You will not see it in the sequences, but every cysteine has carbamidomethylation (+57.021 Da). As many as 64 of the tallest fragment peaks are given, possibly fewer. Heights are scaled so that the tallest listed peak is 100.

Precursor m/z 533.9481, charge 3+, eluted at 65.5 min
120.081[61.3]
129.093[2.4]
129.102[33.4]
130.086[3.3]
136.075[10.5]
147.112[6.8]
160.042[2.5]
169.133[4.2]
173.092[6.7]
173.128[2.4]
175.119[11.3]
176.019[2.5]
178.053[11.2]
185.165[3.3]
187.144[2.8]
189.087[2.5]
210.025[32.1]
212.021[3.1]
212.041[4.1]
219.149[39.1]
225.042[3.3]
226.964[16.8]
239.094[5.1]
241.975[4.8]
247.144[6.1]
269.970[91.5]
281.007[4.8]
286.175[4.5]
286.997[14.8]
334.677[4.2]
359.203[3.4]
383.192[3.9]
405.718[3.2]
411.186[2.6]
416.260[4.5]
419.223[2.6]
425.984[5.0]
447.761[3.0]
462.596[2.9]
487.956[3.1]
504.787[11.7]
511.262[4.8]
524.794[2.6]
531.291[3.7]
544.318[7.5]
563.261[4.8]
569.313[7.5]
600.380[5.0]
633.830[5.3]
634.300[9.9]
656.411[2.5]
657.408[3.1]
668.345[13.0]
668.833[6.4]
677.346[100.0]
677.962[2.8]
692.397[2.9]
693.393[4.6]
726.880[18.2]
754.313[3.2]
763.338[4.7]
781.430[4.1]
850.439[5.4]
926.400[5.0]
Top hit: FVSEEHRDLALQR (prob. 0.99)
Formula: C69H110N22O22
Monoisotopic mass: 1598.8165 Da
Bonds covered: 8 of 12
Measured neutral mass: 1598.822 Da
Fragment ions: 175.119 is y1; 416.260 is y3; 600.380 is y5; 504.787 is y8++; 569.313 is y9++; 633.830 is y10++; 677.346 is y11++; 726.880 is y12++; 247.144 is b2; 668.345 is y11-H2O++; 668.833 is y11-NH3++; 219.149 is a2; 120.081 is imm. F

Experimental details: Species listed for the study: Homo sapiens and Mus musculus. Protease: trypsin. The experiment used Q Exactive as its mass spectrometer.